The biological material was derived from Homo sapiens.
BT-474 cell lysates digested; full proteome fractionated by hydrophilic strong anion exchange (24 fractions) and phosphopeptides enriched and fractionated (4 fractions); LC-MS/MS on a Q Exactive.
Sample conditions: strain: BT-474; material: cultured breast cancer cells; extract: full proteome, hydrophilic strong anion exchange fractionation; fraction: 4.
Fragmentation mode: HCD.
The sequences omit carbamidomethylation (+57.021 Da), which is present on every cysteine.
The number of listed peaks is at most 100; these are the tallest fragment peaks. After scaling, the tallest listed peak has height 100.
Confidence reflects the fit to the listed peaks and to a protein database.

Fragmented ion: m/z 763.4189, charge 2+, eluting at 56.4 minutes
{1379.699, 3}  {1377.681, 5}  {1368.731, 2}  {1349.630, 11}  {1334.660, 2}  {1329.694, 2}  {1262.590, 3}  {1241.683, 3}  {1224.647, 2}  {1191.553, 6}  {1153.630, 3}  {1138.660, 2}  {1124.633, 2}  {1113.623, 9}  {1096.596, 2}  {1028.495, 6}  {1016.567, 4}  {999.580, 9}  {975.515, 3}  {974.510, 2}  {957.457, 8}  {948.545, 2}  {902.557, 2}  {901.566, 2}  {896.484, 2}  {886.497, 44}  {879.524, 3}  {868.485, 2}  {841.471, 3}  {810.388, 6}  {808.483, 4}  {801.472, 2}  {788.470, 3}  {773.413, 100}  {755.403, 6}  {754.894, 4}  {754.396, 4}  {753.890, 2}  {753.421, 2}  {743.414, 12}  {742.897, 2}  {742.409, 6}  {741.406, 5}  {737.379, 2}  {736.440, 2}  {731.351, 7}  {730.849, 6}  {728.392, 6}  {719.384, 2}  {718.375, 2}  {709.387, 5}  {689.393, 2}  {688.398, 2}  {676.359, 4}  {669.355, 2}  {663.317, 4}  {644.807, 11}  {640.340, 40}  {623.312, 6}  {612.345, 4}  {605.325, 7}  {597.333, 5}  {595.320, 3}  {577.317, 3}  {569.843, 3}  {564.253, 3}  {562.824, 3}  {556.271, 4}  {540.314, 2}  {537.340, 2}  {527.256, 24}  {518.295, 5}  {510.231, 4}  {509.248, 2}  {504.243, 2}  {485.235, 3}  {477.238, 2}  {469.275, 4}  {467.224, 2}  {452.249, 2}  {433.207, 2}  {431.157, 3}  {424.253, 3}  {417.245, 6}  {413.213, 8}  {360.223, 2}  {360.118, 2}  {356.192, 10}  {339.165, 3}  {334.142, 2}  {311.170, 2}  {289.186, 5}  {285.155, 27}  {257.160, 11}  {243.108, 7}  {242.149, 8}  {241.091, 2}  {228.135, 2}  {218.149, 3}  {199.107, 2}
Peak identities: 218.149 [y2 +KA] | 289.186 [y3 +A] | 360.223 [y4 +A] | 417.245 [y5 +G] | 518.295 [y6 +T] | 605.325 [y7 +S] | 676.359 [y8 +A] | 773.413 [y9 +P] | 886.497 [y10 +I] | 999.580 [y11 +I] | 1113.623 [y12 +N] | 1241.683 [y13 +Q] | 285.155 [b3 +[+43.0058]-GAL] | 413.213 [b4 +Q] | 527.256 [b5 +N] | 640.340 [b6 +I] | 753.421 [b7 +I] | 755.403 [y9-H2O] | 868.485 [y10-H2O] | 1096.596 [y12-NH3] | 1224.647 [y13-NH3] | 612.345 [y13-H2O 2+] | 509.248 [b5-H2O] | 510.231 [b5-NH3] | 623.312 [b6-NH3] | 257.160 [a3] | 228.135 [int. NI] | 242.149 [int. LQ] | 243.108 [int. QN] | 356.192 [int. LQN] | 469.275 [int. LQNI] | 485.235 [int. PASTGA]
Top candidate: [+43.0058]-GALQNIIPASTGAAKA
ID confidence: almost certain, 99%
Also possible: none
Formula: C65H112N20O22
Theoretical neutral mass: 1524.8260 Da
Share of listed intensity explained: 61%
Cleavages seen: 12 of 15
Neutral mass: 1524.823 Da
Order not shown by the fragments: G1-L3, K15-A16